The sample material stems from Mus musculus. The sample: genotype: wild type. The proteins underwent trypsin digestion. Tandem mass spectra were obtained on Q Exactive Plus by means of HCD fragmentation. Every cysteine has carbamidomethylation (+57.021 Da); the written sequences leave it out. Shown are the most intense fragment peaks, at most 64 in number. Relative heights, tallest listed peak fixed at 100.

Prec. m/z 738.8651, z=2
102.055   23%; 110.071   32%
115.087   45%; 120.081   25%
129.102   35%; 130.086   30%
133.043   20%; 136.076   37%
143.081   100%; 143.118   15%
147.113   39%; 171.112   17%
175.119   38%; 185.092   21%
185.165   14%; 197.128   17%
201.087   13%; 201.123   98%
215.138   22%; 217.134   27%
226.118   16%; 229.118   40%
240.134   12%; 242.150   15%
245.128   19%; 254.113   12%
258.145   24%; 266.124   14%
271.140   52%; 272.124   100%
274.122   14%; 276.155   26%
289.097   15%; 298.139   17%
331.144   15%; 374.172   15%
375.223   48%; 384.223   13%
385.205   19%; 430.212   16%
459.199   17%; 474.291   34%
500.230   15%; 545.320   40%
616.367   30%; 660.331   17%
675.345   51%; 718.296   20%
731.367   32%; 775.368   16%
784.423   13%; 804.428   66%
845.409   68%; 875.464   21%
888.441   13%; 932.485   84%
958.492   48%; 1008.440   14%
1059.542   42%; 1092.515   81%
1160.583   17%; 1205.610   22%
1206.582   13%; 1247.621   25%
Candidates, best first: {"AAQ[+0.9840]LCGAGMAAVVEK": "60%", "AAQLCGAGMAAVVEK isolated at M+1": "30%"}
Deamidation and a 13C precursor both add about 1 Da.
Measured neutral mass: 1475.716 Da
Peak assignments (best match): 147.113 -> y1, 276.155 -> y2, 375.223 -> y3, 474.291 -> y4, 616.367 -> y6, 804.428 -> y8, 875.464 -> y9, 932.485 -> y10, 1092.515 -> y11, 1205.610 -> y12, 143.081 -> b2, 272.124 -> b3, 385.205 -> b4, 129.102 -> y1-H2O, 130.086 -> y1-NH3, 258.145 -> y2-H2O, 254.113 -> b3-H2O, 115.087 -> a2, 143.118 -> int. AV-CO, 171.112 -> int. AV, 201.087 -> int. AQ[+0.9840], 201.123 -> int. VE-CO, 229.118 -> int. VE, 242.150 -> int. AAV, 274.122 -> int. LC, 289.097 -> int. CGA, 331.144 -> int. LCG, 102.055 -> immonium E, 133.043 -> immonium C(cam)